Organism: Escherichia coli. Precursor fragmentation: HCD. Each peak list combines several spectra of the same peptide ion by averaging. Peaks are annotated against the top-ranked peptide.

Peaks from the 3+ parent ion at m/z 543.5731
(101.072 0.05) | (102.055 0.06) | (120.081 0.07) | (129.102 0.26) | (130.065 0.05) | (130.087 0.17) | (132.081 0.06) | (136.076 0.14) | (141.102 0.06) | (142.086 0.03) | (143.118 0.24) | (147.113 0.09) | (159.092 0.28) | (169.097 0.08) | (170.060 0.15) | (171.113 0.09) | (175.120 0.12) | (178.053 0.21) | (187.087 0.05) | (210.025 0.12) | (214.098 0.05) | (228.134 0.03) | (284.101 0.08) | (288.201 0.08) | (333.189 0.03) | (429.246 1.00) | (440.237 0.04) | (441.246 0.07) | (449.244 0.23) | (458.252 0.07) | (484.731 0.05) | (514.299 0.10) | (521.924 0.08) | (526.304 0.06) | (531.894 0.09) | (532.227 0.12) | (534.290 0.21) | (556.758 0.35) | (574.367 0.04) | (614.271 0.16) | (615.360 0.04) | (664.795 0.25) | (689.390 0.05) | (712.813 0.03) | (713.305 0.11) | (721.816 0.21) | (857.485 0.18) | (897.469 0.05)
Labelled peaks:
556.758,y10++
159.092,immonium W
664.795,y12++
721.816,y13++
614.271,y11++
136.076,immonium Y
175.120,y1+
713.305,y13-NH3++
284.101,b2-NH3+
484.731,y8++
712.813,y13-H2O++
Possible identities:
- WNTDGSSNSYDRAR: very likely
PTMs: none | Elemental formula: C66H97N23O26 | Intensity explained: 29% | Bond coverage: 6 of 13 | Protein: Hydroxamate siderophore receptor FhuE (fhuE, P16869) | Organism: Escherichia coli